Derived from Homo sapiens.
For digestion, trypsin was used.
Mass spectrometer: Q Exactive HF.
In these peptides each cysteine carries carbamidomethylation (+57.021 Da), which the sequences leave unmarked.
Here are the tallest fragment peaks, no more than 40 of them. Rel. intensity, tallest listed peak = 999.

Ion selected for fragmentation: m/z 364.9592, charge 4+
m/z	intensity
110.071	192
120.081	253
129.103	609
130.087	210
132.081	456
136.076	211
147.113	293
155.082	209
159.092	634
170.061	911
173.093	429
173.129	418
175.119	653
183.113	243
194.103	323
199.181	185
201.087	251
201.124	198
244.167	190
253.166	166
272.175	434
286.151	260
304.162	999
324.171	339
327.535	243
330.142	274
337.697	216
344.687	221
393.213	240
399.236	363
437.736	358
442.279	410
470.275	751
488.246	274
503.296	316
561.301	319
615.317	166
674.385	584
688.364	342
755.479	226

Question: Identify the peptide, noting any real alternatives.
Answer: LREAIAELEREK
Confidence: 0.99

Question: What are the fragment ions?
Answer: b4 470.275; y1-H2O 129.103; y5 674.385; a4 442.279; b3 399.236; y7(2+) 437.736; y4 561.301; y1 147.113; y6-H2O(2+) 393.213; y5(2+) 337.697; y1-NH3 130.087; b2-NH3 253.166

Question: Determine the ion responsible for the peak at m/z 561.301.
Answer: The ion observed at m/z 561.301 is y4. It represents the last 4 residues (EREK), charge 1+.

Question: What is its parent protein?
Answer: Plectin (PLEC, Q15149), residues 2585 to 2596.